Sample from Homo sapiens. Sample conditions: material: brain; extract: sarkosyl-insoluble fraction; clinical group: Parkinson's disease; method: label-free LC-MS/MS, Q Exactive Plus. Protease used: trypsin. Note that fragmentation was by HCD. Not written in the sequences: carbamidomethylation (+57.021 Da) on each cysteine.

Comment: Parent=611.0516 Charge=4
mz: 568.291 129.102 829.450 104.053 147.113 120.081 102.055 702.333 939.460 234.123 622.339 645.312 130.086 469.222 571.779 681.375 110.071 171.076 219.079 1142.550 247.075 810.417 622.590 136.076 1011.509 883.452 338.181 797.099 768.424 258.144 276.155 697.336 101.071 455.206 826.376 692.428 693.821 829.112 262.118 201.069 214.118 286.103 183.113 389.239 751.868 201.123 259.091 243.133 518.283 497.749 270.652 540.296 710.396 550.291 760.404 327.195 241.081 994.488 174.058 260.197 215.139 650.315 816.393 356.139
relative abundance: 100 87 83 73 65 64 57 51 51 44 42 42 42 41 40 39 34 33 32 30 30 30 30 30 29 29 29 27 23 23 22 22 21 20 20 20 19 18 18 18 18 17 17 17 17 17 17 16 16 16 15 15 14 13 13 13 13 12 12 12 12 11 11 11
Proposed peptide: ISHMVIEEVNFMQN[Deamidated]HLEIEK
ID confidence: 98%
Modifications: deamidation on N14 | Molecular formula: C107H169N27O34S2 | Calculated mass: 2440.1767 Da | Error: +0.3 ppm | Intensity explained: 72% | Bonds covered: 17 of 19 | Residues whose order the peaks leave open: I1-S2, H15-L16
Fragment ions:
y1: 147.113
y2: 276.155
y3: 389.239
y4: 518.283
y6: 768.424
y7: 883.452
y8: 1011.509
y9: 1142.550
y9²⁺: 571.779
y10²⁺: 645.312
y11²⁺: 702.333
y12²⁺: 751.868
y13²⁺: 816.393
b2: 201.123
b3: 338.181
b4: 469.222
b5: 568.291
b6: 681.375
b7: 810.417
b8: 939.460
y1-H2O: 129.102
y1-NH3: 130.086
y2-H2O: 258.144
y8-NH3: 994.488
y8-NH3²⁺: 497.749
y11-NH3²⁺: 693.821
b2-H2O: 183.113
a5: 540.296
internal VN: 214.118
internal IE-CO: 215.139
internal NF-CO: 234.123
internal EE-H2O: 241.081
internal IE: 243.133
internal EE: 259.091
internal NF: 262.118
internal SHM: 356.139
internal SHMV: 455.206
imm(Q): 101.071
imm(E): 102.055
imm(M): 104.053
imm(H): 110.071
imm(F): 120.081